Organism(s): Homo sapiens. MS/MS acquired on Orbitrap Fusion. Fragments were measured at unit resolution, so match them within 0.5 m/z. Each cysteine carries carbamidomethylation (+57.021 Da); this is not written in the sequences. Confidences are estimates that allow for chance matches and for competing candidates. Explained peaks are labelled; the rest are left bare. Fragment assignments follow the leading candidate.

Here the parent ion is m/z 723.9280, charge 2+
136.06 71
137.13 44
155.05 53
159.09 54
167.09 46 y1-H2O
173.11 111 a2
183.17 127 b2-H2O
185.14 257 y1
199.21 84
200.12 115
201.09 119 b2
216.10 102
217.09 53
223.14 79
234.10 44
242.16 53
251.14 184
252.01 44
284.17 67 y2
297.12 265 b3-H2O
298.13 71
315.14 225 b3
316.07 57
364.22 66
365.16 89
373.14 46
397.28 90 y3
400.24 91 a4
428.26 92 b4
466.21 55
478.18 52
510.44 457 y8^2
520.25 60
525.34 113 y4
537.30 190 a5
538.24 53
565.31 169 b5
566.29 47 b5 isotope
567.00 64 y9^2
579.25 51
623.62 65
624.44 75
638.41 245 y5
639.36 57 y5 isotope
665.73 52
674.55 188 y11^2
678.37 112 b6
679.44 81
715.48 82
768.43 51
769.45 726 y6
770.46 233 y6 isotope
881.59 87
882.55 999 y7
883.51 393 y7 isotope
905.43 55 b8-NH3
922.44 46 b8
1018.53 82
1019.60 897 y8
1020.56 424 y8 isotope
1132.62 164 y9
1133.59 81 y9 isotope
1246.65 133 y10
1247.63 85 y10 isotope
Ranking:
1. VTNLHLMLQLVR(+10), near certain, 99%
Elemental formula: C58[13C]6H113N15[15N]4O16S
Precursor mass error: -0.1 ppm
Backbone bonds with an ion: 11 of 11
Protein match: General vesicular transport factor p115 (USO1, O60763)
Location: 277-288
Measured neutral mass: 1445.841 Da